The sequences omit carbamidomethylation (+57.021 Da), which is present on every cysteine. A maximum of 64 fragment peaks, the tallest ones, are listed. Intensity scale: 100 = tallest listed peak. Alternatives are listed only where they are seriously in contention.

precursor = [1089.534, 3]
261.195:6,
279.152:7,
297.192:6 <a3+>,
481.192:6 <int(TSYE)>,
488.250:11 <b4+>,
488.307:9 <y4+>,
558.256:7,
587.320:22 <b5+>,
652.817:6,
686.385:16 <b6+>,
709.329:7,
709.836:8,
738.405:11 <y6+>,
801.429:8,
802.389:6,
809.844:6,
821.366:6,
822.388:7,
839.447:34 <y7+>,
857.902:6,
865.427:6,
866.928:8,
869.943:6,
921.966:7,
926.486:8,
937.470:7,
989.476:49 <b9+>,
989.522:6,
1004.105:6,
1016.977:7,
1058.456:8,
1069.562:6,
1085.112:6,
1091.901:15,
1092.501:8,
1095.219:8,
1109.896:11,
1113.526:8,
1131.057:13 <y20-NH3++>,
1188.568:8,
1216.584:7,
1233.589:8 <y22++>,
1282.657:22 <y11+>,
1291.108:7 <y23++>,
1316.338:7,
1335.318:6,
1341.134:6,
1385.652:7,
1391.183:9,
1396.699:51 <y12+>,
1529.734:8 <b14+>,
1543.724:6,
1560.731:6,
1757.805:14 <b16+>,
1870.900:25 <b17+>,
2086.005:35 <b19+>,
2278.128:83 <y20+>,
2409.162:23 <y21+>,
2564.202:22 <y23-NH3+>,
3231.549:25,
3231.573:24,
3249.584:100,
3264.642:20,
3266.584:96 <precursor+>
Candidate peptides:
#1 NPLYVVDGMPTDNINNINTNDITSYEVLK | near certain, 98%
Modifications: none
Formula: C142H224N36O50S
Theoretical neutral mass: 3265.5813 Da
Matched intensity: 56%
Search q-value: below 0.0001
Organism: Flavobacterium johnsoniae
Order not fixed by the main ion series: N1-Y4, P10-I14, N20-I22, S24-Y25, E26-K29

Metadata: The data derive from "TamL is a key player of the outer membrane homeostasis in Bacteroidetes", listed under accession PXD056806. Material from Flavobacterium johnsoniae was analysed. For digestion, trypsin was used. Mass spectrometer: timsTOF Pro.